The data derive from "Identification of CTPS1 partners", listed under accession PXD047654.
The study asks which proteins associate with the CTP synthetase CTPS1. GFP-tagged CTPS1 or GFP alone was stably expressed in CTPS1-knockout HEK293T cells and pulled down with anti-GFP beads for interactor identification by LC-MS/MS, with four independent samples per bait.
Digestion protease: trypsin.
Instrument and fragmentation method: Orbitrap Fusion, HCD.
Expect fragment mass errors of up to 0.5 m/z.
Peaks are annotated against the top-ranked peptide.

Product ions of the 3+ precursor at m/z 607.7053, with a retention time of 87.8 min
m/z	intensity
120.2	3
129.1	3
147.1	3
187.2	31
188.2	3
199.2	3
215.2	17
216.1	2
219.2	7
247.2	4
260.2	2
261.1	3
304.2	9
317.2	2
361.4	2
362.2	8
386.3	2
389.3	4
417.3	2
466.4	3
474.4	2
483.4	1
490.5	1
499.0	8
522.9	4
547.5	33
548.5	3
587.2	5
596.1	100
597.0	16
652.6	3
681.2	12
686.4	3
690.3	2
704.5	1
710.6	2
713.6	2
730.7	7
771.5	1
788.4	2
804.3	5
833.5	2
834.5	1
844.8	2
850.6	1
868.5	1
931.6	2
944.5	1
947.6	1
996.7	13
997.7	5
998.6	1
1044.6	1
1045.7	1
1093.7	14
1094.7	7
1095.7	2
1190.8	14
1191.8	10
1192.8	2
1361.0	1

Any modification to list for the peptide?
Modifications to report: none.

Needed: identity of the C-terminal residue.
It is lysine (K).

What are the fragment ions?
| m/z | ion |
|---|---|
| 147.1 | y1+ |
| 260.2 | y2+ |
| 713.6 | y6+ |
| 996.7 | y9+ |
| 499.0 | y9++ |
| 1093.7 | y10+ |
| 547.5 | y10++ |
| 1190.8 | y11+ |
| 596.1 | y11++ |
| 652.6 | y12++ |
| 681.2 | y13++ |
| 730.7 | y14++ |
| 804.3 | y15++ |
| 215.2 | b2+ |
| 362.2 | b3+ |
| 129.1 | y1-H2O+ |
| 187.2 | a2+ |
| 120.2 | imm F |
| 997.7 | y9+ iso1 |
| 1094.7 | y10+ iso1 |
| 1191.8 | y11+ iso1 |

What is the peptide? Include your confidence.
TLFVGLPPPADRLAILK
Estimated confidence: near certain

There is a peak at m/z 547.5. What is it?
Peak at m/z 547.5, assigned y10++: the last 10 residues (PPADRLAILK), charge 2+.

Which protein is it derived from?
Nuclear valosin-containing protein-like (NVL, O15381), residues 743 to 759.

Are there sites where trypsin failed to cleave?
Yes: after R12 (1 in all).